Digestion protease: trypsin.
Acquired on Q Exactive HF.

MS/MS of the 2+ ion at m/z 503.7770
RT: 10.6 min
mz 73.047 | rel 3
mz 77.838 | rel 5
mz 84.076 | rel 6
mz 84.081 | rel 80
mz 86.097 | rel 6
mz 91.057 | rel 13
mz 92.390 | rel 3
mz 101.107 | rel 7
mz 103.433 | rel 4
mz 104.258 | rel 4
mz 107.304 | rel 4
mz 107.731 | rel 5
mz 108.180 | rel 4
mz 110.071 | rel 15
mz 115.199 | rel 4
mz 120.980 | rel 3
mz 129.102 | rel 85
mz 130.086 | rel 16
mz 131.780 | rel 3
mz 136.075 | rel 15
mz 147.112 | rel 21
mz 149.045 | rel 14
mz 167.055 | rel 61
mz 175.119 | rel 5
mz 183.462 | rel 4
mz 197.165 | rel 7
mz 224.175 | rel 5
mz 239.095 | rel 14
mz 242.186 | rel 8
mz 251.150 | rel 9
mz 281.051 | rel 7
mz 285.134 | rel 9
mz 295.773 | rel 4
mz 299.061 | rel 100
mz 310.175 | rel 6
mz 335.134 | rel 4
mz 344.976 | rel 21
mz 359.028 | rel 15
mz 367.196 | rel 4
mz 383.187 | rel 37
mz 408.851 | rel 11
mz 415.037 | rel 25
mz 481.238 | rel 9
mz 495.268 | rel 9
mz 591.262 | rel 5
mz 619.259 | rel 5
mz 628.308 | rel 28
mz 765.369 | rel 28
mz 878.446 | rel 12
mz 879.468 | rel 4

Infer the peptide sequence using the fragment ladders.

The precursor at m/z 503.7770, charge 2+, has a neutral mass of 1005.539 Da.

Stepping through the y ions from the C-terminus, beginning from water plus a proton (19.018):
y1 147.112: +128.094 = K
y2 310.175: +163.063 = Y
y3 367.196: +57.021 = G
y4 481.238: +114.042 = N
y5 628.308: +147.070 = F
y6 765.369: +137.061 = H
y7 878.446: +113.077 = L/I
Beyond the last y ion, up to the whole peptide (MH+): 128.10 = K

Assigned peptide KLHFNGYK, theoretical mass 1005.540 Da. These steps cannot tell L from I.

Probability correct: 99%
Peak assignments: 84.081: immonium K-NH3; 86.097: immonium L/I; 101.107: a1; 110.071: immonium H; 129.102: y1-H2O; 130.086: y1-NH3; 136.075: immonium Y; 147.112: y1; 224.175: b2-H2O; 242.186: b2; 310.175: y2; 335.134: int(NGY); 367.196: y3; 383.187: y6(2+); 481.238: y4; 495.268: p-NH3(2+); 628.308: y5; 765.369: y6; 878.446: y7